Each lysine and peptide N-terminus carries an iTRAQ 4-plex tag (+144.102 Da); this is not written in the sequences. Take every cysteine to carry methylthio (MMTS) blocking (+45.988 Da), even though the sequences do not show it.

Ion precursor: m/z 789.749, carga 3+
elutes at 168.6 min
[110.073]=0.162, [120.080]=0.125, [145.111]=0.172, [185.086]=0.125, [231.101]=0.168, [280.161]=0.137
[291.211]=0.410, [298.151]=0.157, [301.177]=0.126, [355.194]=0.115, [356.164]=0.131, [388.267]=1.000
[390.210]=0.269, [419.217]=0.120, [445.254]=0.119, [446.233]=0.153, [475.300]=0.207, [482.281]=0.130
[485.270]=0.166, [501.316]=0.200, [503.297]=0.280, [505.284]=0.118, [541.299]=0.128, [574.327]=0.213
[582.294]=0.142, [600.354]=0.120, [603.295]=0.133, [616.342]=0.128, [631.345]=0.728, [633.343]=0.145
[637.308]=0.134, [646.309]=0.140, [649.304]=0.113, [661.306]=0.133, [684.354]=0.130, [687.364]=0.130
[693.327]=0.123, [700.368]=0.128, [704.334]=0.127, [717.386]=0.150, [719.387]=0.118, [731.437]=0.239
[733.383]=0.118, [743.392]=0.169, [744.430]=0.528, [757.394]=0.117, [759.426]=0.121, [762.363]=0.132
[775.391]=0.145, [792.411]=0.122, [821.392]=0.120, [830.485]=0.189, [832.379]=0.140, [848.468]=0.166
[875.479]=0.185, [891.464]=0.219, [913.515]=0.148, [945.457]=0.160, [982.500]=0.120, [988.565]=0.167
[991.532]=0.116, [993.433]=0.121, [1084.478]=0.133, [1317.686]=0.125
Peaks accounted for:
291.211 y1
388.267 y2
390.210 b3
475.300 a4
503.297 b4
574.327 b5
631.345 b6
731.437 y5
744.430 b7
875.479 b8
988.565 b9
Peptide call: ASSIAGLMITTEAM[+15.9949]VTELPK
Assignment confidence: 0.85
Not ruled out: ASSIAGLM[+15.9949]ITTEAMVTELPK (0.15)
Positional isomers that this scan does not fully resolve.
Modified residues: oxidation on M14; Calculated mass: 2366.2681 Da; Backbone bonds with an ion: 10 of 19; From protein: Chaperonin GroEL (groEL, B5EN19); Residues: 507-526; Measured neutral mass: 2366.225 Da

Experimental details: Sample source (organism): Acidithiobacillus ferrooxidans ATCC 53993. Conditions of this sample: strain: ATCC 53993; material: cells; itraq mix: control (114), adapted to 100 mM CdSO4 (115), 60 min shock in 75 mM CdSO4 (116). For digestion, trypsin was used. Instrument: TripleTOF 5600.